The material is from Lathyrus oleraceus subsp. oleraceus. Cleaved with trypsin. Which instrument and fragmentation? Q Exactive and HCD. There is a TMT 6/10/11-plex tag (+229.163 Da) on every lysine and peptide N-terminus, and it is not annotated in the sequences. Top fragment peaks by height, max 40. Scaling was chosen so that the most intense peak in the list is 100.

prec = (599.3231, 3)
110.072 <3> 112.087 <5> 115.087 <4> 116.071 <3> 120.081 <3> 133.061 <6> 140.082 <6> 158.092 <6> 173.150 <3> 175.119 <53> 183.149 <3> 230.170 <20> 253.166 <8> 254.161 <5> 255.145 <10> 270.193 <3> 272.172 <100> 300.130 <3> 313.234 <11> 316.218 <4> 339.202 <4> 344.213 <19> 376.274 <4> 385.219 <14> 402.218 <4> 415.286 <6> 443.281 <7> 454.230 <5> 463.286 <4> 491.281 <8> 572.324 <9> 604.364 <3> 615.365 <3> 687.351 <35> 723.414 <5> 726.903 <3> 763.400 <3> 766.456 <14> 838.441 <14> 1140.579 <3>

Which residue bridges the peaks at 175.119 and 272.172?
Subtraction gives 97.053, which matches the residue mass of proline (P) (97.053).

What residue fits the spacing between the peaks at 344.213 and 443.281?
gap=99.068; residue=valine (V); residue mass=99.068

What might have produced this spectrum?
1) NVEDPLQDIRDPR - almost certain, 99%

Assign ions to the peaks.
[(175.119, "y1"), (272.172, "y2"), (344.213, "b1"), (443.281, "b2"), (572.324, "b3"), (687.351, "b4"), (1140.579, "b8"), (158.092, "y1-NH3"), (254.161, "y2-H2O"), (255.145, "y2-NH3"), (316.218, "a1"), (415.286, "a2"), (270.193, "internal-IR"), (339.202, "internal-PLQ"), (385.219, "internal-DIR"), (454.230, "internal-DPLQ"), (723.414, "internal-PLQDIR"), (112.087, "Imm-R-NH3"), (230.170, "whole tag")]

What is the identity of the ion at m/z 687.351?
Peak at m/z 687.351, assigned b4: the first 4 residues (NVED), charge 1+.

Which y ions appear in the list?
y1 and y2.

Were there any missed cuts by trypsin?
1 altogether: after R10.